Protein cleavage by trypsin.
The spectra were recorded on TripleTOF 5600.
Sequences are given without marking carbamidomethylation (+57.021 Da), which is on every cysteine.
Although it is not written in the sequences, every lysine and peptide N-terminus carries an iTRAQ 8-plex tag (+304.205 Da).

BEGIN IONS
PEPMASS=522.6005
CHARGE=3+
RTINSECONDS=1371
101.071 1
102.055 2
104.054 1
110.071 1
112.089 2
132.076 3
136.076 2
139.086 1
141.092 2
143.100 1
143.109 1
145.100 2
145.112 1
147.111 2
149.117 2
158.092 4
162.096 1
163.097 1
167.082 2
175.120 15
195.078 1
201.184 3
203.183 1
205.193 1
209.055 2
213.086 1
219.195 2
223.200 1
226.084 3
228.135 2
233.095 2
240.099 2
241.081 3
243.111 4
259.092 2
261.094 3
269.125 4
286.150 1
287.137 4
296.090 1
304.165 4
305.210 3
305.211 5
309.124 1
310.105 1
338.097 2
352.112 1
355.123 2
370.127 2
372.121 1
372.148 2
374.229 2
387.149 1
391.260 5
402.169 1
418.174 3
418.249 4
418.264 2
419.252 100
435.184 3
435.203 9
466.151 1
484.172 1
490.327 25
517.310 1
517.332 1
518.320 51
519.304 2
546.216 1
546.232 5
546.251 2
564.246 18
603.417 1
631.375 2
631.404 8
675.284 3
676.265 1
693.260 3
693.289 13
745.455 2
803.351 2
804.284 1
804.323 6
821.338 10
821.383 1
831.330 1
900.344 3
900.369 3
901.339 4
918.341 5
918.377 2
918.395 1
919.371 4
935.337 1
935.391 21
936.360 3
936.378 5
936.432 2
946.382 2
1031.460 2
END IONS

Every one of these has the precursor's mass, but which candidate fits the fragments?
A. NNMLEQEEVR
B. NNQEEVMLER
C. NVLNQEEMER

The answer is C, NVLNQEEMER. Matched ions (b and y): 2 for A, 3 for B and 11 for C.

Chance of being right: 0.99
Fragment annotation: Imm-Q (101.071); Imm-E (102.055); Imm-M (104.054); Imm-R-17 (112.089); y(1)-17 (158.092); y(1) (175.120); internal LN (228.135); internal EM-28 (233.095); internal EE-18 (241.081); internal NQ (243.111); internal EE (259.092); internal EM (261.094); y(2)-18 (286.150); y(2)-17 (287.137); y(2) (304.165); intact tag (305.211); internal QEE (387.149); a(1) (391.260); y(6)-18^2 (402.169); y(3)-17 (418.174); b(1) (419.252); y(3) (435.203); a(2) (490.327); b(2) (518.320); y(4)-18 (546.232); y(4) (564.246); a(3) (603.417); b(3) (631.404); y(5)-18 (675.284); y(5)-17 (676.265); y(5) (693.289); b(4) (745.455); y(6)-18 (803.351); y(6)-17 (804.323); y(6) (821.338); y(7)-17 (918.377); y(7) (935.391); y(8)-17 (1031.460)